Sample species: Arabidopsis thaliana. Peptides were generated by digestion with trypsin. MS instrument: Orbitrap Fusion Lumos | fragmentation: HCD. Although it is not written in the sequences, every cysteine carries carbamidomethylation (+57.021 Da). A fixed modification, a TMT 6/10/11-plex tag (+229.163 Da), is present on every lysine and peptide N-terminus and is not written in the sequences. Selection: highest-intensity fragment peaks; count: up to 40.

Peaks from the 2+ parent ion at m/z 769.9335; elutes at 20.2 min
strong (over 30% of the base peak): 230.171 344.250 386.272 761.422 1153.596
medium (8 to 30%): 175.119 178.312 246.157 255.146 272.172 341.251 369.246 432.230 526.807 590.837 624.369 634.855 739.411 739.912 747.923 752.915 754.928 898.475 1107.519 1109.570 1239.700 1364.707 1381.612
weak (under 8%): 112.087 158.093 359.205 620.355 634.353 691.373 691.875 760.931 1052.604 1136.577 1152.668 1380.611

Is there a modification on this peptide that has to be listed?
No, none.

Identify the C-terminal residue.
Arginine (R)

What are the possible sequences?
RPGTPSLNQSPR
Probability: 99%

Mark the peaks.
- 1153.596: y11
- 761.422: precursor-NH3^2+
- 386.272: b1
- 230.171: intact tag
- 175.119: y1
- 255.146: y2-NH3
- 898.475: y8
- 272.172: y2
- 590.837: b9^2+
- 634.855: b10^2+ M+1
- 526.807: b8^2+
- 624.369: b4-NH3
- 1052.604: b8
- 112.087: immonium R-NH3
- 634.353: b10^2+
- 760.931: precursor-H2O^2+
- 158.093: y1-NH3
- 1136.577: y11-NH3
- 359.205: y3

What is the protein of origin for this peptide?
Coatomer subunit alpha-1 (At1g62020, Q94A40), residues 358 to 369; number of other genes with the same peptide: 5.

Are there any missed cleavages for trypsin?
None.

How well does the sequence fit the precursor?
The m/z calculates to 769.9337, so the error is -0.2 ppm.